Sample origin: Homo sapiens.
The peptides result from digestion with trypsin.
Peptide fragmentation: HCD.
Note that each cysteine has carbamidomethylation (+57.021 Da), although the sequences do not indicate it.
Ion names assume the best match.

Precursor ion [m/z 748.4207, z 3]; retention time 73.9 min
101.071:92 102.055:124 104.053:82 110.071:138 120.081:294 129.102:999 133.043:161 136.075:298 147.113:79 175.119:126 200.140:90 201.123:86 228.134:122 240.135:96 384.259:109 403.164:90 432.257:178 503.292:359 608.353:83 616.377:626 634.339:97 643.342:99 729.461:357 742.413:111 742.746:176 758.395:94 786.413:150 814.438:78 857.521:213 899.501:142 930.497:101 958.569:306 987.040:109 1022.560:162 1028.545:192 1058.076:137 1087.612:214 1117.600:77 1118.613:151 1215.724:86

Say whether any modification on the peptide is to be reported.
No.

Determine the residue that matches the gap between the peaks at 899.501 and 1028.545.
Delta = 129.044; match: glutamate (E) (residue mass 129.043).

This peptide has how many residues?
20 amino acid residues.

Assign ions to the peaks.
101.071	Q immonium
102.055	E immonium
133.043	C(cam) immonium
175.119	y1+
200.140	b2+
201.123	SI internal
384.259	b4+
403.164	LCE internal
432.257	y4+
503.292	y5+
608.353	y11++
616.377	y6+
634.339	b11-H2O++
643.342	b11++
729.461	y7+
742.413	parent-H2O+++
742.746	parent-NH3+++
786.413	b7+
814.438	b14++
857.521	y8+
899.501	b8+
930.497	y16++
958.569	y9+
987.040	y17++
1022.560	y18++
1028.545	b9+
1058.076	y19++
1087.612	y10+

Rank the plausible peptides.
KAALCELLEKETQIIASIGR
Confidence: 0.99
Lower-ranked matches: n/a

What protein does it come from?
IQ motif and ubiquitin-like domain-containing protein (IQUB, Q8NA54), residues 431 to 450.

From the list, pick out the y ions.
y1, y4, y5, y6, y7, y8, y9, y10, y11, y16, y17, y18 and y19.

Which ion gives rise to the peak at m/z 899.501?
m/z 899.501 is labelled b8+, which refers to the first 8 residues (KAALCELL), charge 1+.